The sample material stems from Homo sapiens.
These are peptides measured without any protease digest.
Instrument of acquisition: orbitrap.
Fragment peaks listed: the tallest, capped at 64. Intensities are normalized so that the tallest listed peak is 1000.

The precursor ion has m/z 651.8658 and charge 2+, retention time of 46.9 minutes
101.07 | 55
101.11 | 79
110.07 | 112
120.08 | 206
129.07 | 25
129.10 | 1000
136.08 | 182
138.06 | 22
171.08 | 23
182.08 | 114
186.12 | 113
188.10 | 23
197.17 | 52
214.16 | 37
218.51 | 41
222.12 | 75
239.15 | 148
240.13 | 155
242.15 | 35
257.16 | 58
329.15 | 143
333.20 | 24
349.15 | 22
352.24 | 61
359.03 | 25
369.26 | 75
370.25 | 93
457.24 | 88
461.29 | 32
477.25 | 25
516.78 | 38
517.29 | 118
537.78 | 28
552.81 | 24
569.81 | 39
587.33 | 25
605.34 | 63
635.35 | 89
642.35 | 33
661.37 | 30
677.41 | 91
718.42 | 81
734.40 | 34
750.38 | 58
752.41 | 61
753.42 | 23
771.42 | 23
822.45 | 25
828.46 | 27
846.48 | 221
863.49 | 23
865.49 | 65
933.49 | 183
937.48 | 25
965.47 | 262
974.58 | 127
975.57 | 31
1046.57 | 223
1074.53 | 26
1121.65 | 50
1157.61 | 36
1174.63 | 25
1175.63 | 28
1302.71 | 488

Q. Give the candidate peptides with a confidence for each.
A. {"KQISGFGKKFY": "99%"}

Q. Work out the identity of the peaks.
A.
  182.08 y1
  329.15 y2
  457.24 y3
  642.35 y5
  933.49 y8
  1046.57 y9
  1174.63 y10
  257.16 b2
  370.25 b3
  661.37 b6
  846.48 b8
  974.58 b9
  1121.65 b10
  1157.61 y10-NH3
  239.15 b2-H2O
  240.13 b2-NH3
  352.24 b3-H2O
  552.81 b10-NH3^2+
  101.11 a1
  333.20 FGK internal
  349.15 SGFG internal
  461.29 FGKK internal
  101.07 imm. Q
  120.08 imm. F
  136.08 imm. Y
  1175.63 y10 isotope

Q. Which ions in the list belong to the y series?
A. y1, y2, y3, y5, y8, y9 and y10.